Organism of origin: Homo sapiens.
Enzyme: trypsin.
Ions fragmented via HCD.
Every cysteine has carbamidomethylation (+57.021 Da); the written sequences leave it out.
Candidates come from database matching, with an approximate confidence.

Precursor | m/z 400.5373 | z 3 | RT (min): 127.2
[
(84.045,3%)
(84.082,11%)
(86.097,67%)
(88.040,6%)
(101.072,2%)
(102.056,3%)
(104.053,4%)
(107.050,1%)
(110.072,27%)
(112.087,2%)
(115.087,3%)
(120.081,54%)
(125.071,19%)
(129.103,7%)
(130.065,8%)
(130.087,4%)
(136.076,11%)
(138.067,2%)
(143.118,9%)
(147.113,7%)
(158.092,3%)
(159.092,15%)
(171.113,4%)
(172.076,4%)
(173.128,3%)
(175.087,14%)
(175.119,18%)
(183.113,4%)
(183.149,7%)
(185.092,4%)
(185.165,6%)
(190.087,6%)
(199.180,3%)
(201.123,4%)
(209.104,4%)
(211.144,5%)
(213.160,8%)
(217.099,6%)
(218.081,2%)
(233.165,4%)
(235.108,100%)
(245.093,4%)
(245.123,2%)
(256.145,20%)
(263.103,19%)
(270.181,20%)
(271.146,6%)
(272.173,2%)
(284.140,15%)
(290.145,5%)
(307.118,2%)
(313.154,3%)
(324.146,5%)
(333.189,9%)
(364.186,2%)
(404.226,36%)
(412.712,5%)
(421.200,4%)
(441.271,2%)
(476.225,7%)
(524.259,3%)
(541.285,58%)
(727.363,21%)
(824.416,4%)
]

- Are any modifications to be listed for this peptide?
  No modifications to list.

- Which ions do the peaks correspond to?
  86.097 -> immonium L/I; 88.040 -> a(1); 110.072 -> immonium H; 112.087 -> immonium R-NH3; 120.081 -> immonium F; 158.092 -> y(1)-NH3; 159.092 -> immonium W; 175.119 -> y(1); 183.149 -> internal LP-CO; 209.104 -> internal HA; 211.144 -> internal LP; 235.108 -> a(2); 245.093 -> b(2)-H2O; 245.123 -> y(2)-NH3; 256.145 -> internal PW-CO; 263.103 -> b(2); 271.146 -> y(5)²⁺; 284.140 -> internal PW; 324.146 -> internal WH; 333.189 -> y(3); 364.186 -> y(6)²⁺; 404.226 -> y(4); 412.712 -> y(7)²⁺; 421.200 -> internal PWH; 524.259 -> y(5)-NH3; 541.285 -> y(5); 727.363 -> y(6); 824.416 -> y(7)

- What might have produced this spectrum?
  DFLPWHAASR (confident, 99%)